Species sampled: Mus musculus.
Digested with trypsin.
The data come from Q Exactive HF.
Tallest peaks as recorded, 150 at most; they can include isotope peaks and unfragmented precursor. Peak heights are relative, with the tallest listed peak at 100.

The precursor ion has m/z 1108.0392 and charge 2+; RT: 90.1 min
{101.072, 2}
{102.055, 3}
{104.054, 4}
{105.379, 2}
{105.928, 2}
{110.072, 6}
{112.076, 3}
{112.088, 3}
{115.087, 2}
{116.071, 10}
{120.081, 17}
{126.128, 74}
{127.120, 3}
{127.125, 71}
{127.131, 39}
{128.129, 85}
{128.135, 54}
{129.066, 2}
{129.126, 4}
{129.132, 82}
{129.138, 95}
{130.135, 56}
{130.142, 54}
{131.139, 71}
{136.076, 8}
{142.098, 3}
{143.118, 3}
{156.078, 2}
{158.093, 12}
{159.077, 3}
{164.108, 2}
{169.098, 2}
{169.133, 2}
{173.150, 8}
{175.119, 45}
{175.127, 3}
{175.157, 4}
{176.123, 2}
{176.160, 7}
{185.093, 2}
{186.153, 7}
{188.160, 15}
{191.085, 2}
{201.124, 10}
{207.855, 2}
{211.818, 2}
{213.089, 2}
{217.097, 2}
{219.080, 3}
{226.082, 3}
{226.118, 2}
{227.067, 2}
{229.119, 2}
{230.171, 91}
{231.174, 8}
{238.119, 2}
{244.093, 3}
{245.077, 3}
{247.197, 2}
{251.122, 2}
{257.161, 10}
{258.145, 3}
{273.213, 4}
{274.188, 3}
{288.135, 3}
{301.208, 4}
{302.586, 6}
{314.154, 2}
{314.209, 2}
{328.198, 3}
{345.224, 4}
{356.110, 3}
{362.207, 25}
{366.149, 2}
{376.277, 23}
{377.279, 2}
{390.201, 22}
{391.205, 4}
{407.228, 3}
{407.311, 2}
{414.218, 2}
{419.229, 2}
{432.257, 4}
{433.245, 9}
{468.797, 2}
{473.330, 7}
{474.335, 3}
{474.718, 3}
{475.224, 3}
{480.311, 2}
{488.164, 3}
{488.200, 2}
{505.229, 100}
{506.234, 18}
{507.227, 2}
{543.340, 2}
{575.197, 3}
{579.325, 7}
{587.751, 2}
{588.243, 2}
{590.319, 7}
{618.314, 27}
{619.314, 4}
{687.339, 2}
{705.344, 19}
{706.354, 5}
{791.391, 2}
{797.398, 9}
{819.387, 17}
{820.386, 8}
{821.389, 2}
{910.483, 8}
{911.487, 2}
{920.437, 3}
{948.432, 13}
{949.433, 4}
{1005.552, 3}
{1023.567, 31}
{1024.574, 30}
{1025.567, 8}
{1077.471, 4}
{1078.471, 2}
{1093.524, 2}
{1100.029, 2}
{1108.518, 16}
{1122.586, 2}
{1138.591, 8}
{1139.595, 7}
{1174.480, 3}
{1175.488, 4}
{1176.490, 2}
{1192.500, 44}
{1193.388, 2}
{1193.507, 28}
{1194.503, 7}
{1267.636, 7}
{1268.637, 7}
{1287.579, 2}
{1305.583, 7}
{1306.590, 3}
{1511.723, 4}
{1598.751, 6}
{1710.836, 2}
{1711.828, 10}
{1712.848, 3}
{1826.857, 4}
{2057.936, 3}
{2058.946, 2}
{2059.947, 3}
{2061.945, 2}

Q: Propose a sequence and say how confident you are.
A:
#1 [TMT6plex]-C[Carbamidomethyl]DLSNEEDILSMFSAVR (99%)

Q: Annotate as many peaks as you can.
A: 102.055 is Imm-E, 104.054 is Imm-M, 112.088 is Imm-R-NH3, 120.081 is Imm-F, 126.128 is reporter, 127.120 is reporter, 127.125 is reporter, 127.131 is reporter, 128.129 is reporter, 128.135 is reporter, 129.126 is reporter, 129.132 is reporter, 129.138 is reporter, 130.135 is reporter, 130.142 is reporter, 131.139 is reporter, 158.093 is y1-NH3+, 159.077 is int(SA), 175.119 is y1+, 176.123 is y1+ M+1, 191.085 is int(SM-CO), 201.124 is int(LS), 219.080 is int(SM), 226.082 is int(NE-H2O), 227.067 is int(ED-H2O), 229.119 is int(DL), 230.171 is tag ion, 231.174 is tag ion M+1, 244.093 is int(NE), 245.077 is int(ED), 257.161 is y2-NH3+, 258.145 is int(SAV), 274.188 is y2+, 314.209 is int(ILS), 328.198 is y3-NH3+, 345.224 is y3+, 362.207 is a1+, 366.149 is int(SMF), 390.201 is b1+, 391.205 is b1+ M+1, 432.257 is y4+, 488.164 is int(NEED), 505.229 is b2+, 506.234 is b2+ M+1, 579.325 is y5+, 590.319 is a3+, 618.314 is b3+, 619.314 is b3+ M+1, 687.339 is b4-H2O+, 705.344 is b4+, 706.354 is b4+ M+1, 791.391 is a5+, 797.398 is y7+, 819.387 is b5+, 820.386 is b5+ M+1, 821.389 is b5+ M+2, 910.483 is y8+, 911.487 is y8+ M+1, 920.437 is a6+, 948.432 is b6+, 949.433 is b6+ M+1, 1005.552 is y9-H2O+, 1023.567 is y9+, 1024.574 is y9+ M+1, 1077.471 is b7+, 1078.471 is b7+ M+1, 1138.591 is y10+, 1139.595 is y10+ M+1, 1174.480 is b8-H2O+, 1175.488 is b8-H2O+ M+1, 1176.490 is b8-H2O+ M+2, 1192.500 is b8+, 1193.507 is b8+ M+1, 1194.503 is b8+ M+2, 1267.636 is y11+, 1268.637 is y11+ M+1, 1287.579 is b9-H2O+, 1305.583 is b9+, 1306.590 is b9+ M+1, 1710.836 is y15+